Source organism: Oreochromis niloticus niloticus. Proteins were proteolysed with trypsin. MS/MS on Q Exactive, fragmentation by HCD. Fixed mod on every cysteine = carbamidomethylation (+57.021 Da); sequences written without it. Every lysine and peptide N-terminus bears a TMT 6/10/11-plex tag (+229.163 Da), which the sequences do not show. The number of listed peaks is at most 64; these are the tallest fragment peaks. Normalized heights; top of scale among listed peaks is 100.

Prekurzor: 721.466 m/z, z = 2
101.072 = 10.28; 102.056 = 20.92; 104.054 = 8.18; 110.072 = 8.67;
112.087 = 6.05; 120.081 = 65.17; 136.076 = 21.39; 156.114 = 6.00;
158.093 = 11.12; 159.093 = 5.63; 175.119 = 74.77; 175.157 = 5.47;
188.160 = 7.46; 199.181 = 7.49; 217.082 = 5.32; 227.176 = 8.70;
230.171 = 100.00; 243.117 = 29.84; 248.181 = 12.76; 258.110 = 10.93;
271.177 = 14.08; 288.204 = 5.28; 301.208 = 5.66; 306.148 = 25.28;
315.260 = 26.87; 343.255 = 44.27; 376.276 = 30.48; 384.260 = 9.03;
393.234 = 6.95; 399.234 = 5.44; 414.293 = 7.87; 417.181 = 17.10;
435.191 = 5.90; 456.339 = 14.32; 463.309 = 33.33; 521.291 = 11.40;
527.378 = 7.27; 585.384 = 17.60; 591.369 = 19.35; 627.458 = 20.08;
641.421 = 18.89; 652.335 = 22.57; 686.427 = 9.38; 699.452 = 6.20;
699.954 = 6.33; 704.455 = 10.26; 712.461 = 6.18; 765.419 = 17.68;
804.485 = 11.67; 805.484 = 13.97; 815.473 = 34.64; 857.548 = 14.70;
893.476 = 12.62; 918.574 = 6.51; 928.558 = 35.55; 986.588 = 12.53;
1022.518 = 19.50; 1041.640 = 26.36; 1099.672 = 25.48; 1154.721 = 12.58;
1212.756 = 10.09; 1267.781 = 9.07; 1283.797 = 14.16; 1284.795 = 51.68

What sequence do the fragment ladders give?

The neutral mass is 1440.917 Da for the 2+ precursor at m/z 721.466.

y series from the C-terminal end, starting value H2O + H+ (19.018):
y1 175.119: +156.101 = R
y2 288.204: +113.085 = L/I
y? 627.458: +339.254 = an unresolved gap
y? 857.548: +230.090 = a gap consistent with E + T, or M + V
y? 986.588: +129.040 = E
y? 1099.672: +113.084 = L/I
The last y ion falls 342.25 short of MH+, which corresponds to L/I with the terminal +229.16

The b-ion series, read from the N-terminus, with a start of 1.007 (one proton):
b1 343.255: +342.248 = L/I with the terminal +229.16
b2 456.339: +113.084 = L/I
b3 585.384: +129.045 = E
b4 686.427: +101.043 = T
b5 815.473: +129.046 = E
b6 928.558: +113.085 = L/I
b7 1041.640: +113.082 = L/I
b8 1154.721: +113.081 = L/I
Whole peptide (MH+, less water) minus the last b ion: 269.19 = a gap consistent with L/I + R

Spectrum assigned to LLETELLLLR (calc. 1440.912 Da). Telling L from I takes more than these masses.

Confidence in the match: 0.99
Fragment annotation:
ion	m/z
y1	175.119
y2	288.204
y5	627.458
y7	857.548
y8	986.588
y9	1099.672
b1	343.255
b2	456.339
b3	585.384
b4	686.427
b5	815.473
b6	928.558
b7	1041.640
b8	1154.721
y1-NH3	158.093
y2-NH3	271.177
y3-NH3	384.260
a1	315.260
precursor-H2O^2	712.461
imm(E)	102.056
imm(R-NH3)	112.087
intact tag	230.171
Probably mixed in: YQMLQEFASELQSK [z=3] - y1 376.276, y2 463.309, b2 521.291, y3 591.369, b3 652.335, y4 704.455, b4 765.419, b5 893.476, b6 1022.518